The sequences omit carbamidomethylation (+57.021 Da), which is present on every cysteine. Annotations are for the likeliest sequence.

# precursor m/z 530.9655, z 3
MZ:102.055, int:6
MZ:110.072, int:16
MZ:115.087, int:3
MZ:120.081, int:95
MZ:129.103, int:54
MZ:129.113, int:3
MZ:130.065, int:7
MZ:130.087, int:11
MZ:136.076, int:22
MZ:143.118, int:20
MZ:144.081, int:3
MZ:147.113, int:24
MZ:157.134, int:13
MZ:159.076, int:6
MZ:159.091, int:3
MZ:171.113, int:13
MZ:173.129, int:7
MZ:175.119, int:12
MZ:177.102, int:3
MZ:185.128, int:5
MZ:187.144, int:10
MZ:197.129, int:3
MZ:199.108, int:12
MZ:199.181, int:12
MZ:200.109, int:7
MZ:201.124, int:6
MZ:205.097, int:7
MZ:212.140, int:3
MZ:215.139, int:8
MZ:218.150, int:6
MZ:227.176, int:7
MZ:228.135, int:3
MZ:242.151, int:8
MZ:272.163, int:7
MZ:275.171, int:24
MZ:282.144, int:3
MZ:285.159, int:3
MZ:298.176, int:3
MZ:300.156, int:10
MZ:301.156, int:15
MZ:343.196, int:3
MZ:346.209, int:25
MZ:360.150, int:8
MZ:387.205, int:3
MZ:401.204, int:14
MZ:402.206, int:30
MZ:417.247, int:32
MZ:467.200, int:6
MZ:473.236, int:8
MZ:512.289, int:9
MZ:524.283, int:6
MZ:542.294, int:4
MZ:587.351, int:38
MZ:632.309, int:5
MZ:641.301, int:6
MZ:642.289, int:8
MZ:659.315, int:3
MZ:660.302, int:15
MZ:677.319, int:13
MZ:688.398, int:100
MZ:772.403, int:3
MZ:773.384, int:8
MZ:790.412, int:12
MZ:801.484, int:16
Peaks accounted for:
- 147.113: y1 +K
- 218.150: y2 +A
- 275.171: y3 +G
- 346.209: y4 +A
- 417.247: y5 +A
- 587.351: y7 +GL
- 688.398: y8 +T
- 801.484: y9 +I
- 205.097: b2 +FG
- 677.319: b7
- 790.412: b8 +L
- 129.103: y1-H2O
- 130.087: y1-NH3
- 201.124: y2-NH3
- 387.205: b4-H2O
- 659.315: b7-H2O
- 660.302: b7-NH3
- 772.403: b8-H2O
- 773.384: b8-NH3
- 177.102: a2
- 143.118: internal-GI-CO
- 157.134: internal-LA-CO
- 159.076: internal-TG
- 171.113: internal-GI
- 185.128: internal-LA
- 187.144: internal-IT-CO
- 197.129: internal-IT-H2O
- 199.181: internal-LI-CO
- 215.139: internal-IT
- 227.176: internal-LI
- 228.135: internal-NL
- 242.151: internal-GLA
- 272.163: internal-ITG
- 343.196: internal-TGLA
- 360.150: internal-STGN
- 120.081: immonium F
Proposed peptide: FGISTGNLITGLAAGAK [almost certain, 99%]
Calculated monoisotopic mass: 1589.8777 Da
Error: -1.9 ppm
Backbone bonds with an ion: 10 of 16

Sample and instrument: Material from Homo sapiens was analysed. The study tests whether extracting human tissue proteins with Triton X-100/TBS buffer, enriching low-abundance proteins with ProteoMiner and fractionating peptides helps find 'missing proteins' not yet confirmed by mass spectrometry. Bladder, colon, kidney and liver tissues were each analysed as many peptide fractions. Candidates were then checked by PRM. Experimental condition: material: liver tissue; method: LC-MS/MS, Q Exactive HF. Precursor fragmentation: HCD.